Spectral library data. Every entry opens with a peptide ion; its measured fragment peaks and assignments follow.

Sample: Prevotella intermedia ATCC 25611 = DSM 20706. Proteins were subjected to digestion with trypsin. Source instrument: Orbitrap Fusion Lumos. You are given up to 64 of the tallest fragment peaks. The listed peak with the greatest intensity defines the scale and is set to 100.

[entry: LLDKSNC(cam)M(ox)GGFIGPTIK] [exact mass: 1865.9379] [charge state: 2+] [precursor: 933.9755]
m/z	int	ion
129.102	56	y1-H2O
130.086	14	y1-NH3
147.113	26	y1
171.113	8	int(IG)
178.243	16
186.087	12
198.124	19
199.108	9	int(PT)
199.180	37	a2
213.123	10
226.119	37
227.175	18	b2
228.134	7
238.118	14	int(GPT-H2O)
241.118	12
244.129	92	int(DK)
256.129	18	int(GPT)
260.197	19	y2
313.150	8
340.162	7
341.219	14
342.203	9	b3
351.203	14
357.214	16	int(LDK)
369.213	7	int(IGPT)
387.224	28
458.298	39	y4
497.309	8	y5-H2O
515.319	100	y5
521.309	9
557.331	10	b5
628.403	26	y6
731.380	10	y14-CH4SO²⁺
763.379	15	y14²⁺
763.880	17	y14²⁺ isotope
775.470	8	y7
780.384	12
788.893	34	y15-CH4SO²⁺
812.386	8	y15-NH3²⁺
820.892	31	y15²⁺
832.494	8	y8
869.425	16
877.435	10	y16²⁺
877.936	14	y16²⁺ isotope
889.514	29	y9
893.468	14
901.979	30	precursor-CH4SO²⁺
916.455	10
924.973	14	precursor-H2O²⁺
972.550	19	y10-CH4SO
1036.549	8	y10
1126.470	9
1132.580	15	y11-CH4SO
1196.579	14	y11
1246.627	15	y12-CH4SO
1267.636	10
1310.624	14	y12
1333.658	49	y13-CH4SO
1346.661	7
1397.657	29	y13
1409.657	9	b13
1559.762	8
1576.766	11
1641.770	8
END
Probability correct: 99%